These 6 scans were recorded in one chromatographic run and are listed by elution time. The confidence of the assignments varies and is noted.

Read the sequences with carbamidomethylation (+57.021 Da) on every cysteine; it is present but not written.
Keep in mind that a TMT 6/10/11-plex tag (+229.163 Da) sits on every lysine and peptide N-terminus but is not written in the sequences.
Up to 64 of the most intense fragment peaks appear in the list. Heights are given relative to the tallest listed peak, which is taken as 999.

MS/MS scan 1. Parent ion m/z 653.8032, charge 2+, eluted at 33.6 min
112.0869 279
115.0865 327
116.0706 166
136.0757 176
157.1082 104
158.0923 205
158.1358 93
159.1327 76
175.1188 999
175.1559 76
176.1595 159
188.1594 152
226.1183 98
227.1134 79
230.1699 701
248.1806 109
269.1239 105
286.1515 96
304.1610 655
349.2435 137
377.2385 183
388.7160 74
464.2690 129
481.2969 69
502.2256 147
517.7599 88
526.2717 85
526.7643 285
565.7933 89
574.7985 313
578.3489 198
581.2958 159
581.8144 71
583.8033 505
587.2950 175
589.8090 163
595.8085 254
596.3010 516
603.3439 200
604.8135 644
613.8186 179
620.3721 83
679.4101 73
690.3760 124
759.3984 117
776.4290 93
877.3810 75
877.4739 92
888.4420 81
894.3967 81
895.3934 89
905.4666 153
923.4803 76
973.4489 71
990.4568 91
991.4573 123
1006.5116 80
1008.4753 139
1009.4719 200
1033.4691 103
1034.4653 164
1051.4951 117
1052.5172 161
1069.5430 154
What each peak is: [(175.12, "y1"), (304.16, "y2"), (377.24, "b1"), (464.27, "b2"), (620.37, "b3"), (502.23, "b6 2+"), (157.11, "y1-H2O"), (158.09, "y1-NH3"), (286.15, "y2-H2O"), (603.34, "b3-NH3"), (690.38, "b4-NH3"), (776.43, "b5-H3PO4"), (388.72, "b5-H3PO4 2+"), (905.47, "b6-H3PO4"), (517.76, "b7-H3PO4 2+"), (349.24, "a1"), (604.81, "prec-H3PO4 2+"), (112.09, "immonium R-NH3"), (230.17, "intact tag")]
First choice: FSRSS(+79.97)EER
Confidence: leaning
Other candidates: FSRS(+79.97)SEER (doubtful)

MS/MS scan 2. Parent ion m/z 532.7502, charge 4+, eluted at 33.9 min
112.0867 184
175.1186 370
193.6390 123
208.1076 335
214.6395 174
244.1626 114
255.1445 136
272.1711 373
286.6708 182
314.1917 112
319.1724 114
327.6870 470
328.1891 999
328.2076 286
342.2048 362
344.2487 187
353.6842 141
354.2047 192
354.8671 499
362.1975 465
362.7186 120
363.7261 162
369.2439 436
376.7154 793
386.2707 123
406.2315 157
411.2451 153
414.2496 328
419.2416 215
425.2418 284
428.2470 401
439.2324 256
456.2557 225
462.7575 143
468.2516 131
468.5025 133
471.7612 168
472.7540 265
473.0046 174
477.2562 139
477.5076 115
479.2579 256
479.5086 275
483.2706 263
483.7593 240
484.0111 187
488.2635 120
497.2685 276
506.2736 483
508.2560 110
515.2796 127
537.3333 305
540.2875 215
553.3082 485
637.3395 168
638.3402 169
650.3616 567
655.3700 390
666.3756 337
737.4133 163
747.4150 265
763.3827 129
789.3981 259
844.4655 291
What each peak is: [(175.12, "y1"), (272.17, "y2"), (214.64, "y3 2+"), (327.69, "y5 2+"), (386.27, "b1"), (193.64, "b1 2+"), (342.20, "b4 2+"), (428.25, "b6 2+"), (471.76, "b7 2+"), (255.14, "y2-NH3"), (411.25, "y3-NH3"), (540.29, "y4-NH3"), (637.34, "y5-NH3"), (319.17, "y5-NH3 2+"), (362.20, "y6-H3PO4 2+"), (537.33, "b3-NH3"), (666.38, "b4-NH3"), (737.41, "b5-NH3"), (419.24, "b6-H2O 2+"), (462.76, "b7-H2O 2+"), (506.27, "b8-H3PO4 2+"), (508.26, "prec-H3PO4 4+"), (112.09, "immonium R-NH3")]
First choice: RPAEATSS(+79.97)PTS(+79.97)PERPR
Confidence: tentative
Other candidates: RPAEATS(+79.97)SPTS(+79.97)PERPR (doubtful); RPAEAT(+79.97)SSPTS(+79.97)PERPR (doubtful)

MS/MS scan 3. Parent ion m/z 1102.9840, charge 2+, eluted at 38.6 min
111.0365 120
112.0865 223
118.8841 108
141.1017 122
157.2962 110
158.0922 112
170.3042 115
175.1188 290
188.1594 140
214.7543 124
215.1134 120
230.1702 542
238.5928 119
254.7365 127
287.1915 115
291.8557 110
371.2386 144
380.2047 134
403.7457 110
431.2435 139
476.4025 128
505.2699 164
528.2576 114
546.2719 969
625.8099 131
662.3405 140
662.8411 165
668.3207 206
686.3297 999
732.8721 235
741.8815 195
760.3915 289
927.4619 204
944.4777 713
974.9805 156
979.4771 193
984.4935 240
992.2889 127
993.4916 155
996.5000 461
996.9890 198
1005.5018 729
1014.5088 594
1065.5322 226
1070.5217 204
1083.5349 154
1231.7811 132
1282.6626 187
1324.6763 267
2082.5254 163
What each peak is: [(175.12, "y1"), (505.27, "y5"), (760.39, "y8"), (944.48, "y10"), (287.19, "b1"), (431.24, "b3"), (546.27, "b4"), (158.09, "y1-NH3"), (215.11, "y2-NH3"), (1070.52, "y12-H3PO4"), (662.34, "y14-H3PO4 2+"), (528.26, "b4-H2O"), (686.33, "b6-H3PO4"), (996.50, "b9-H3PO4"), (112.09, "immonium R-NH3"), (230.17, "intact tag"), (662.84, "y14-H3PO4 2+ isotope")]
First choice: GGSDGT(+79.97)PRGS(+79.97)PSPASVSSGR
Confidence: fairly confident
Other candidates: GGSDGT(+79.97)PRGSPS(+79.97)PASVSSGR (doubtful)
Formula: C79[13C]4H140N27[15N]O38P2
Matched intensity: 48%

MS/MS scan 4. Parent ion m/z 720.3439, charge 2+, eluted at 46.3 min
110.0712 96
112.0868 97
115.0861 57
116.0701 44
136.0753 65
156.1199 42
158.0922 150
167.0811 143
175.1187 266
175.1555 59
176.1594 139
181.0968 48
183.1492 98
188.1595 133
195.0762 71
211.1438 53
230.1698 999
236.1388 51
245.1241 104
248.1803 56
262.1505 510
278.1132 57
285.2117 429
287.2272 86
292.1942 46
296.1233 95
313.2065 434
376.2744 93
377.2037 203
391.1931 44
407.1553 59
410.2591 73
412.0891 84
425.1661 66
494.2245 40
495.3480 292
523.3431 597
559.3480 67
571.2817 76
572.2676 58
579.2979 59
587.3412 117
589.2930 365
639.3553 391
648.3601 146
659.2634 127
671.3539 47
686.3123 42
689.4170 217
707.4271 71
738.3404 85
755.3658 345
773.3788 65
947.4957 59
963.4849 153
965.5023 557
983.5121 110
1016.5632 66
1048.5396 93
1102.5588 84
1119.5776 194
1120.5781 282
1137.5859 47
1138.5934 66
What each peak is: [(175.12, "y1"), (262.15, "y2"), (391.19, "y3"), (589.29, "y5"), (377.20, "b1"), (587.34, "b3"), (158.09, "y1-NH3"), (245.12, "y2-NH3"), (571.28, "y5-H2O"), (572.27, "y5-NH3"), (755.37, "y7-H3PO4"), (965.50, "y9-H3PO4"), (410.26, "b2-CH4SO"), (523.34, "b3-CH4SO"), (559.35, "a3"), (671.35, "prec-H3PO4 2+"), (112.09, "immonium R-NH3"), (230.17, "intact tag")]
First choice: M(+15.99)PLPS(+79.97)PTESR
Confidence: confident
Other candidates: n/a
Formula: C55[13C]4H100N14[15N]O22PS
Matched intensity: 47%

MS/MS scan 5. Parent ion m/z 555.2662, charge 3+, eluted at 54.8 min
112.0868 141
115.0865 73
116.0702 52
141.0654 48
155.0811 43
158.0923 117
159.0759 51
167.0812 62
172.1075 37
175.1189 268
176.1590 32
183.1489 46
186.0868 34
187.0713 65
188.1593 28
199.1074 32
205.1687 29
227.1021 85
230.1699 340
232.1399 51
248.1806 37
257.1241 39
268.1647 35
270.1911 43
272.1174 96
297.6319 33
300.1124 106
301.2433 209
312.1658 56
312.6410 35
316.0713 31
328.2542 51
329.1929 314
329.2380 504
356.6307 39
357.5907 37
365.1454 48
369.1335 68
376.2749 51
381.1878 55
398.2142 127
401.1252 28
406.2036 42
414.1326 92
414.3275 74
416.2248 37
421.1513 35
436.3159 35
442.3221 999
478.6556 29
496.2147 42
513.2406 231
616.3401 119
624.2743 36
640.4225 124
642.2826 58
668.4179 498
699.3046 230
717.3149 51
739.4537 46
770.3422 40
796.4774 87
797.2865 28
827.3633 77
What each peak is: [(175.12, "y1"), (232.14, "y2"), (329.19, "y3"), (797.29, "y7"), (329.24, "b1"), (442.32, "b2"), (668.42, "b4"), (739.45, "b5"), (796.48, "b6"), (158.09, "y1-NH3"), (312.17, "y3-NH3"), (398.21, "y4-H3PO4"), (513.24, "y5-H3PO4"), (257.12, "y5-H3PO4 2+"), (642.28, "y6-H3PO4"), (699.30, "y7-H3PO4"), (770.34, "y8-H3PO4"), (827.36, "y9-H3PO4"), (301.24, "a1"), (414.33, "a2"), (640.42, "a4"), (155.08, "internal-PG"), (159.08, "internal-GE-CO"), (186.09, "internal-GAG"), (187.07, "internal-GE"), (199.11, "internal-PE-CO"), (227.10, "internal-PE"), (112.09, "immonium R-NH3"), (230.17, "intact tag")]
First choice: VLPEAGAGEDS(+79.97)PGR
Confidence: confident
Other candidates: n/a
Formula: C64[13C]4H112N18[15N]O27P
Matched intensity: 74%

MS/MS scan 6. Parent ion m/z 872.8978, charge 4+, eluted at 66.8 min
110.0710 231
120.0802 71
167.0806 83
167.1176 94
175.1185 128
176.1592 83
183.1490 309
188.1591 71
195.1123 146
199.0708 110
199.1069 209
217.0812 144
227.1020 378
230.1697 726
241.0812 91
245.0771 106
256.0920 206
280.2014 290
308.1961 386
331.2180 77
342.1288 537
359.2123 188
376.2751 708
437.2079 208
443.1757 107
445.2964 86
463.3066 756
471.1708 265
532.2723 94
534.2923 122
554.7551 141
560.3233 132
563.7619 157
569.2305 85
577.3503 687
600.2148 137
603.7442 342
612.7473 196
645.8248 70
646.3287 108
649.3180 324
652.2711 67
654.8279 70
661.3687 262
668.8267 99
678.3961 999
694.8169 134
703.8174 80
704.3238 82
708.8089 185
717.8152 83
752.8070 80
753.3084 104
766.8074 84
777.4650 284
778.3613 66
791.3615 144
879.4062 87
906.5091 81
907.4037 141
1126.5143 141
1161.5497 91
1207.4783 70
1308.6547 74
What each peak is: [(376.28, "y1"), (463.31, "y2"), (577.35, "y3"), (678.40, "y4"), (777.47, "y5"), (906.51, "y6"), (1308.65, "y10"), (654.83, "y10 2+"), (359.21, "b1"), (766.81, "b10 2+"), (445.30, "y2-H2O"), (560.32, "y3-NH3"), (661.37, "y4-NH3"), (645.82, "y10-H2O 2+"), (437.21, "b5-H3PO4 2+"), (569.23, "b7-H3PO4 2+"), (612.75, "b8-H3PO4 2+"), (717.82, "b10-H3PO4 2+"), (331.22, "a1"), (167.12, "internal-PP-CO"), (195.11, "internal-PP"), (199.07, "internal-SE-H2O"), (199.11, "internal-PE-CO"), (217.08, "internal-SE"), (227.10, "internal-PE"), (245.08, "internal-ED"), (308.20, "internal-PLP"), (342.13, "internal-PED"), (471.17, "internal-PEDE"), (534.29, "internal-PPLPE"), (600.21, "internal-PEDEE"), (649.32, "internal-PPLPED"), (230.17, "intact tag"), (646.33, "y10-H2O 2+ isotope")]
First choice: ERECS(+79.97)PS(+79.97)SPLPPLPEDEEGSEVTNSK
Confidence: tentative
Other candidates: ERECS(+79.97)PSS(+79.97)PLPPLPEDEEGSEVTNSK (tentative)

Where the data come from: The biological source of the sample is Homo sapiens. The sample: strain: KKU-100; material: biliary tract cancer cells; extract: IMAC phosphopeptide enrichment. The digesting enzyme was trypsin. Data acquired on Q Exactive.